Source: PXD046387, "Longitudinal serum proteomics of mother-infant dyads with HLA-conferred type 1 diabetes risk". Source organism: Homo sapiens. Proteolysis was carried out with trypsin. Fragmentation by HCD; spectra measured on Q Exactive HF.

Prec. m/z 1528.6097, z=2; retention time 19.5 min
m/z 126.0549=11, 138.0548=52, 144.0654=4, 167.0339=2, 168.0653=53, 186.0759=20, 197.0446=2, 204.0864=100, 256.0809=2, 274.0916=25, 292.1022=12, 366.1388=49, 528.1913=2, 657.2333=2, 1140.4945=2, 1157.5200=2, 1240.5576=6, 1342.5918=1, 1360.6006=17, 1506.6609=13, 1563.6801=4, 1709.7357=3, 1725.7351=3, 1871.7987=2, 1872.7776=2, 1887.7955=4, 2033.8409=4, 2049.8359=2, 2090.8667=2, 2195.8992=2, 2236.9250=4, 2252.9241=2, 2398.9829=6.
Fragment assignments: nothing assigned
Possible peptides: not identified